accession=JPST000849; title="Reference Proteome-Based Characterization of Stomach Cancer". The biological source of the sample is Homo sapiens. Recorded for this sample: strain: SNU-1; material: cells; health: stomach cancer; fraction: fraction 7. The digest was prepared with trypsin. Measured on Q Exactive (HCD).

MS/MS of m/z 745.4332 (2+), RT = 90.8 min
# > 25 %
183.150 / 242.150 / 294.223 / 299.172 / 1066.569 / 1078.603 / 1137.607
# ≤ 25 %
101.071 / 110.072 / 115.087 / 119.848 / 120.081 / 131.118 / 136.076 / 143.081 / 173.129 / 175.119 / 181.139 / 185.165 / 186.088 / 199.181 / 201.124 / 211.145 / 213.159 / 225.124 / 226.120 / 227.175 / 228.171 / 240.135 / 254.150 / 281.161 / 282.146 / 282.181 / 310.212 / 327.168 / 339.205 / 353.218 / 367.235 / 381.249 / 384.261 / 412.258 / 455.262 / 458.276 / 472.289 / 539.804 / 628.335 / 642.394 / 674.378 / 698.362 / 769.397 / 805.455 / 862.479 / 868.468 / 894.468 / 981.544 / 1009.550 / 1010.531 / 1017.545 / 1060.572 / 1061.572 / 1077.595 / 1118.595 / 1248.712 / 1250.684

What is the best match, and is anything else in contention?
LQGLPIVAGTMDIR(+6) (very high)

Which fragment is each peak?
imm. Q = 101.071, y1 = 181.139, int(LP-CO) = 183.150, int(IV-CO) = 185.165, int(QG) = 186.088, int(LP) = 211.145, int(IV) = 213.159, b2-NH3 = 225.124, b2 = 242.150, b3-H2O = 281.161, b3-NH3 = 282.146, y2 = 294.223, b3 = 299.172, int(PIV) = 310.212, int(GLPI) = 381.249, a4 = 384.261, b4 = 412.258, y10^2 = 539.804, y6 = 698.362, y7 = 769.397, y8 = 868.468, y9 = 981.544, y10-NH3 = 1061.572, y10 = 1078.603, y12 = 1248.712

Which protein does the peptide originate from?
RNA-binding protein 12 (RBM12, Q9NTZ6), residues 7 to 20.

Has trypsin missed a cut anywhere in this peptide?
No.